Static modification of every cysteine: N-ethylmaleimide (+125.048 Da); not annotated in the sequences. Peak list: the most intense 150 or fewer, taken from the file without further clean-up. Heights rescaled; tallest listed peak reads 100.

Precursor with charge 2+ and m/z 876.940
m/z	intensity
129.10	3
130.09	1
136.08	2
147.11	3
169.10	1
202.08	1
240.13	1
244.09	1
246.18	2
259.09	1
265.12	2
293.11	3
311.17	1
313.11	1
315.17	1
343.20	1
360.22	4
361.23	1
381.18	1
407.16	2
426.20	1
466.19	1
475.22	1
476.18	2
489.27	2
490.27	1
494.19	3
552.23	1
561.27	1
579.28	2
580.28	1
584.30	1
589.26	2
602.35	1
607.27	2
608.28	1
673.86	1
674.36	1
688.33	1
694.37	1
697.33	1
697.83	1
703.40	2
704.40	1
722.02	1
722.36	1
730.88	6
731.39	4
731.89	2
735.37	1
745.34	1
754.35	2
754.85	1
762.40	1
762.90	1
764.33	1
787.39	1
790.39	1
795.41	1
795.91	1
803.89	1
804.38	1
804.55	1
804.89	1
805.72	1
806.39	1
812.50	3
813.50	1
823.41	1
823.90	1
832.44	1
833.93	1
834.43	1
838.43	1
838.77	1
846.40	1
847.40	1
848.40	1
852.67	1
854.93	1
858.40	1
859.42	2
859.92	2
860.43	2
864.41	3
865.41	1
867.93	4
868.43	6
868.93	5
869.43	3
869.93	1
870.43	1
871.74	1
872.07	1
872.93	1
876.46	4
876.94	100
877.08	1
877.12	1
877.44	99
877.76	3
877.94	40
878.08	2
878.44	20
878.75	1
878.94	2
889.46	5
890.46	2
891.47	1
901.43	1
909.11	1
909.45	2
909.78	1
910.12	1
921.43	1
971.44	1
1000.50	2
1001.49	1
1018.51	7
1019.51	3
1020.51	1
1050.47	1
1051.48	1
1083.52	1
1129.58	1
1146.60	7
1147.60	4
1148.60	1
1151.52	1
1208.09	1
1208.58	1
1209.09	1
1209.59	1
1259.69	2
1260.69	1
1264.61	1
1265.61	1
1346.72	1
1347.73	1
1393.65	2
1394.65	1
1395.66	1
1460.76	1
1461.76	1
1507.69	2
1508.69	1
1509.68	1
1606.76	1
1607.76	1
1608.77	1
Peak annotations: 147.11 y1 | 246.18 y2 | 360.22 y3 | 489.27 y4 | 602.35 y5 | 703.40 y6 | 832.44 y7 | 889.46 y8 | 1018.51 y9 | 1146.60 y10 | 1259.69 y11 | 1346.72 y12 | 673.86 y12^2+ | 1460.76 y13 | 730.88 y13^2+ | 795.41 y14^2+ | 293.11 b2 | 407.16 b3 | 494.19 b4 | 607.27 b5 | 735.37 b6 | 864.41 b7 | 921.43 b8 | 1050.47 b9 | 1151.52 b10 | 1264.61 b11 | 1393.65 b12 | 697.33 b12^2+ | 1507.69 b13 | 754.35 b13^2+ | 1606.76 b14 | 803.89 b14^2+ | 129.10 y1-H2O | 130.09 y1-NH3 | 343.20 y3-NH3 | 1000.50 y9-H2O | 1129.58 y10-NH3 | 476.18 b4-H2O | 589.26 b5-H2O | 846.40 b7-H2O | 688.33 b12-H2O^2+ | 745.34 b13-H2O^2+ | 265.12 a2 | 466.19 a4 | 579.28 a5 | 867.93 precursor-H2O^2+ | 868.43 precursor-NH3^2+ | 876.94 precursor^2+ | 202.08 internal NS | 244.09 internal EN | 315.17 internal NSL | 136.08 imm. Y | 361.23 y3 isotope | 490.27 y4 isotope | 580.28 a5 isotope | 608.28 b5 isotope | 674.36 y12^2+ isotope | 697.83 b12^2+ isotope | 704.40 y6 isotope | 731.39 y13^2+ isotope | 731.89 y13^2+ 2nd isotope | 754.85 b13^2+ isotope | 795.91 y14^2+ isotope | 804.38 b14^2+ isotope | 804.89 b14^2+ 2nd isotope | 847.40 b7-H2O isotope | 848.40 b7-H2O 2nd isotope | 865.41 b7 isotope | 868.93 precursor-NH3^2+ isotope | 869.43 precursor-NH3^2+ 2nd isotope | 869.93 precursor-NH3^2+ 3rd isotope | 877.44 precursor^2+ isotope | 877.94 precursor^2+ 2nd isotope | 878.44 precursor^2+ 3rd isotope | 890.46 y8 isotope | 891.47 y8 2nd isotope | 1019.51 y9 isotope | 1020.51 y9 2nd isotope | 1051.48 b9 isotope | 1147.60 y10 isotope | 1148.60 y10 2nd isotope | 1260.69 y11 isotope | 1265.61 b11 isotope | 1347.73 y12 isotope | 1394.65 b12 isotope | 1395.66 b12 2nd isotope | 1461.76 y13 isotope | 1508.69 b13 isotope | 1607.76 b14 isotope | 1608.77 b14 2nd isotope
Shortlist:
  YENSLKEGETLENVK (almost certain, 99%)
Calculated monoisotopic mass: 1751.8578 Da; Bonds covered: 14 of 14; Measured neutral mass: 1751.865 Da; Order not shown by the fragments: none

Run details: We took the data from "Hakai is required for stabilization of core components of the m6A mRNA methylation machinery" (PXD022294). Sampled organism(s): Drosophila melanogaster. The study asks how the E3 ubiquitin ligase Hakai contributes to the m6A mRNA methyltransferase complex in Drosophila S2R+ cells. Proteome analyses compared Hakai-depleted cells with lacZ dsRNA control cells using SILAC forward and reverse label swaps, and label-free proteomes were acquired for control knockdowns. Conditions of this sample: strain: S2R+; material: cells; silac mix: Hakai knockdown (heavy) vs lacZ control knockdown (light), forward. Enzymatic digestion was performed using trypsin. Mass spectrometer: Q Exactive Plus. Fragmentation method: HCD.